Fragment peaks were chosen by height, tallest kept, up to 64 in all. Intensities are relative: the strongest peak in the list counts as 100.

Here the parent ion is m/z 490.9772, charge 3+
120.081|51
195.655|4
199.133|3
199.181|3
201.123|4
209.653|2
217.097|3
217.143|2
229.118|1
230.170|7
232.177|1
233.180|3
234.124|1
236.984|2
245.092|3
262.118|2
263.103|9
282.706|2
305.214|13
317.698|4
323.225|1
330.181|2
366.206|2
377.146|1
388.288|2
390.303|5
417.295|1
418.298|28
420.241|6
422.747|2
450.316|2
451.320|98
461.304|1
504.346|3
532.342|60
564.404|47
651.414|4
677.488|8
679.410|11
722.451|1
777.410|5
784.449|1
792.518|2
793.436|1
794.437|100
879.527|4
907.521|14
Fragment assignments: 120.081 F immonium; 201.123 internal DL-CO; 229.118 internal DL; 234.124 internal NF-CO; 262.118 internal NF; 263.103 internal FD; 282.706 y2²⁺; 305.214 intact tag; 377.146 internal NFD; 390.303 a1; 418.298 b1; 451.320 y1; 504.346 a2; 532.342 b2; 564.404 y2; 651.414 a3; 677.488 y3; 679.410 b3; 777.410 b4-NH3; 792.518 y4; 794.437 b4; 879.527 a5; 907.521 b5
Likeliest peptide: (+304.21)-LNFDLLK(+304.21)
Confidence: 0.90
Could also be: (+304.21)-LNFDLIK(+304.21) (prob. 0.10)
Molecular formula: C57[13C]14H117N11[15N]4O17
Monoisotopic mass: 1469.9103 Da
Precursor error: -0.4 ppm
Explained intensity: 89%
Backbone bonds with an ion: 6 of 6
Observed mass: 1469.910 Da
Order not fixed by the main ion series: none

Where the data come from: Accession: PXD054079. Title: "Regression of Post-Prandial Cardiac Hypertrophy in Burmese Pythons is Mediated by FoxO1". Sample source (organism): Python bivittatus. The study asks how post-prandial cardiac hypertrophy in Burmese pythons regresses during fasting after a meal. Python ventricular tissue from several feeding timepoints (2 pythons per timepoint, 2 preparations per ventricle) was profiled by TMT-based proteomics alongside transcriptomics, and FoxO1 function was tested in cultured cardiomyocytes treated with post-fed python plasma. Recorded for this sample: material: heart ventricle tissue; mixed: pooled feeding timepoints (TMT multiplex). The peptides come from proteins digested with trypsin. Data acquired on Q Exactive HF-X. Charge deconvolution was applied to those fragments whose charge was readable.